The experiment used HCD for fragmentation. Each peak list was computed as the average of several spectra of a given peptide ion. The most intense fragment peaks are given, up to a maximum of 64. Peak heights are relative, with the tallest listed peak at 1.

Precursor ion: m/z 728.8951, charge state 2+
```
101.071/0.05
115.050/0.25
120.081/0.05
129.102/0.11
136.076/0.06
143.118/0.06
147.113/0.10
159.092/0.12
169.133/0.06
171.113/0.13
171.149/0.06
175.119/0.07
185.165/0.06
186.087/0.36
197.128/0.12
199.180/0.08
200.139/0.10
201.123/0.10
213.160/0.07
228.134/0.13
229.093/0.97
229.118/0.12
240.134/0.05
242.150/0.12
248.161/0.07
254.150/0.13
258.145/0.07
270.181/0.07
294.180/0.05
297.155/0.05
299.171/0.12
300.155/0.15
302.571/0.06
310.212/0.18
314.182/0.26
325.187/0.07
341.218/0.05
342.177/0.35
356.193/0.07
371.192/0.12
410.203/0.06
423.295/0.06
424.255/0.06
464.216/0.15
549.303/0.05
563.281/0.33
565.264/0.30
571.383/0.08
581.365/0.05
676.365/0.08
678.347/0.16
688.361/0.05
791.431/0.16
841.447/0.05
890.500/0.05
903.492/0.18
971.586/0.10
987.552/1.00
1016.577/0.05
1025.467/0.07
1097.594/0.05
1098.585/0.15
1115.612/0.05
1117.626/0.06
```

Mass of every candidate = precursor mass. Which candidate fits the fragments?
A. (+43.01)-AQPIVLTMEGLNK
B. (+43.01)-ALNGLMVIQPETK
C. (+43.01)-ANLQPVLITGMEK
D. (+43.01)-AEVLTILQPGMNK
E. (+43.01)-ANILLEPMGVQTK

Selected: C, (+43.01)-ANLQPVLITGMEK. Matched b and y fragment ions: 3 for A, 6 for B, 11 for C, 2 for D and 6 for E.

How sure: 99%
Interpreted peaks: y(1) 147.113 | y(4) 464.216 | y(5) 565.264 | y(6) 678.347 | y(7) 791.431 | y(8) 890.500 | y(9) 987.552 | y(10) 1115.612 | b(1) 115.050 | b(2) 229.093 | b(3) 342.177 | y(1)-H2O 129.102 | y(2)-H2O 258.145 | y(10)-H2O 1097.594 | y(10)-NH3 1098.585 | y(10)-H2O 2+ 549.303 | a(3) 314.182 | internal PV-CO 169.133 | internal VL-CO 185.165 | internal PV 197.128 | internal NL-CO 200.139 | internal VL 213.160 | internal NL 228.134 | internal LQ 242.150 | internal PVL 310.212 | internal QPV 325.187 | internal NLQ 356.193 | internal PVLI 423.295 | internal PVLITG 581.365 | Imm-Q 101.071